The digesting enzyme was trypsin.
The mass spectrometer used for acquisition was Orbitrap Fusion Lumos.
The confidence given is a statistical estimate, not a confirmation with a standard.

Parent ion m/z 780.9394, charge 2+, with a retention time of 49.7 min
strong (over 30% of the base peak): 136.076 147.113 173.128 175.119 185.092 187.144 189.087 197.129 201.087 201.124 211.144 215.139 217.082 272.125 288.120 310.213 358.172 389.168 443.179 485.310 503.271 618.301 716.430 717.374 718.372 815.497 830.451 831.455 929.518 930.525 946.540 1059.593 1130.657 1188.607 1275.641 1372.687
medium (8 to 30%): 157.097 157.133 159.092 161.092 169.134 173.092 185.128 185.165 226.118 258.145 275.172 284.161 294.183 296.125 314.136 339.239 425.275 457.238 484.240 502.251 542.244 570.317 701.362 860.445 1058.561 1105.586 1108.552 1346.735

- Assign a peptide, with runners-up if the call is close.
  ITSEALMVTQQLVK
Match probability: 99%
Other candidates: none close

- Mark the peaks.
  * 147.113 = y1
* 187.144 = a2
* 197.129 = b2-H2O
* 215.139 = b2
* 284.161 = b3-H2O
* 288.120 = int SEA
* 358.172 = int TQQ
* 389.168 = int TSEA
* 457.238 = int VTQQ
* 484.240 = b5-H2O
* 502.251 = b5
* 716.430 = y6
* 815.497 = y7
* 929.518 = y8-NH3
* 946.540 = y8
* 1130.657 = y10
* 1346.735 = y12

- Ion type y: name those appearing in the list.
  y1, y6, y7, y8, y10 and y12.

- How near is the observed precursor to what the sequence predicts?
  Calculated m/z: 780.9369; error: +3.2 ppm.

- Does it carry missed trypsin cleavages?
  Zero.